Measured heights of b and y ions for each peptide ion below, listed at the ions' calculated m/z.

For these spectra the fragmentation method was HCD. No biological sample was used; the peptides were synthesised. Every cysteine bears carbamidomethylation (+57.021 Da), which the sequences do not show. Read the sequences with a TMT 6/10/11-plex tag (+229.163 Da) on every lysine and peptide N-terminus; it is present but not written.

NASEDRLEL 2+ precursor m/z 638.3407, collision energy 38
132.102  120 y1
261.145  90 y2
344.213  549 b1
374.229  20 y3
415.250  400 b2
451.730  989 b6++
502.282  430 b3
508.272  150 b7++
530.330  999 y4
572.793  799 b8++
631.325  949 b4
645.357  579 y5
746.352  799 b5
774.399  70 y6
861.431  260 y7
932.468  340 y8

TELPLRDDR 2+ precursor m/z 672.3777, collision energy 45
175.119  999 y1
290.146  500 y2
331.218  190 b1
405.173  60 y3
460.260  749 b2
527.808  70 b7++
573.345  519 b3
585.322  60 b8++
670.397  70 b4
783.481  60 b5
1054.609  60 b7

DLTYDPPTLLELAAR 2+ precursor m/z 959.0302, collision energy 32
175.119  60 y1
317.193  20 y3
345.197  130 b1
430.277  80 y4
458.281  90 b2
559.320  110 y5
672.404  10 y6
679.869  20 y12++
722.392  50 b4
837.419  949 b5
886.536  10 y8
934.472  10 b6
983.588  20 y9
1080.641  999 y10
1132.572  10 b8
1195.668  40 y11
1245.656  20 b9
1358.731  30 y12
1459.779  30 y13
1487.783  20 b11
1572.863  20 y14
1742.941  10 b14

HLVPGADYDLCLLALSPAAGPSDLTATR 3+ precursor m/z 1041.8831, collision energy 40
175.119  70 y1
276.167  20 y2
347.204  30 y3
367.229  170 b1
448.251  30 y4
460.264  70 b7++
480.313  360 b2
541.795  20 b8++
561.336  230 y5
579.382  999 b3
599.309  250 b9++
655.851  40 b10++
676.362  20 y6
733.456  30 b5
735.866  20 b11++
763.394  10 y7
804.493  50 b6
860.447  50 y8
917.469  100 y9
919.520  120 b7
988.506  70 y10
1059.543  40 y11
1082.583  30 b8
1156.596  260 y12
1197.610  150 b9
1243.628  120 y13
1310.694  70 b10
1356.712  50 y14
1427.749  40 y15
1470.725  10 b11
1540.833  20 y16

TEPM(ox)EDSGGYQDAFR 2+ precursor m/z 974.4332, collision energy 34
175.119  261 y1
331.218  348 b1
393.224  782 y3
460.260  999 b2
508.251  43 y4
913.416  130 y8
948.418  130 b6
1000.448  478 y9
1115.475  87 y10